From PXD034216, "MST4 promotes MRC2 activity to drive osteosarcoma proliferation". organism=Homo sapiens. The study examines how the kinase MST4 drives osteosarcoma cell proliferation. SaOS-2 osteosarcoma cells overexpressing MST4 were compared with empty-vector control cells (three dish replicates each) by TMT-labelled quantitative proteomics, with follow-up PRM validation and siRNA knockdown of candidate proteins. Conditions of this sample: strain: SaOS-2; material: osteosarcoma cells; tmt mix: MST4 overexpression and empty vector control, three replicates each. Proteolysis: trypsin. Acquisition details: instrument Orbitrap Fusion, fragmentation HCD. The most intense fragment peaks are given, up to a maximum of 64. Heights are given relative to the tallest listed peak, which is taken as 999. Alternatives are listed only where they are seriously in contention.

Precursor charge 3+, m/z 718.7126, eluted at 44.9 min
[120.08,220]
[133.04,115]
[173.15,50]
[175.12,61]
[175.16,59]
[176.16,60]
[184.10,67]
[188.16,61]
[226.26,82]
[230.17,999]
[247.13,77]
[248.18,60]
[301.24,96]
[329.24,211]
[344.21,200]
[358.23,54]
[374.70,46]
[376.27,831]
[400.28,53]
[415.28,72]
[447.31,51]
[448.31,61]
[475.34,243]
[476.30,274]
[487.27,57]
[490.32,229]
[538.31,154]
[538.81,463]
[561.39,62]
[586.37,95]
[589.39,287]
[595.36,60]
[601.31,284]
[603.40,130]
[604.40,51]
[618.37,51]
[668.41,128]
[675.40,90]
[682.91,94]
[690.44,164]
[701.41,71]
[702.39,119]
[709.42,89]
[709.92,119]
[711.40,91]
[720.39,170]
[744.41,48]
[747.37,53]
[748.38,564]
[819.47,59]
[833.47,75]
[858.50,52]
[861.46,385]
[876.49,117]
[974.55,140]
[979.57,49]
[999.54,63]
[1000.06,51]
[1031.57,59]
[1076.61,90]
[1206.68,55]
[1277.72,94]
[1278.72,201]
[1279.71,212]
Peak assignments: [(230.17, "cleaved tag"), (376.27, "y1"), (748.38, "b4"), (861.46, "b5"), (601.31, "b3"), (475.34, "y2"), (120.08, "imm. F"), (720.39, "a4"), (974.55, "b6"), (603.40, "y3"), (876.49, "y6"), (133.04, "imm. C(cam)"), (586.37, "y3-NH3"), (833.47, "a5"), (1031.57, "b7"), (819.47, "y5"), (487.27, "b2"), (358.23, "b1")]
Top hit: (tmt)-QENFILGSC(cam)GTDQVK(tmt) - very high, 99%
Mods: a TMT 6/10/11-plex tag on the N-terminus, carbamidomethylation on C9 and a TMT 6/10/11-plex tag on K15 | Molecular formula: C87[13C]8H154N22[15N]2O30S | Calculated monoisotopic mass: 2153.1192 Da | Mass error: -1.5 ppm | Intensity explained: 48% | Cleavages seen: 12 of 14 | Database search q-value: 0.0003 | Protein match: Protein rogdi homolog (ROGDI, Q9GZN7) | Location: 58-72 | Protein's organism: Homo sapiens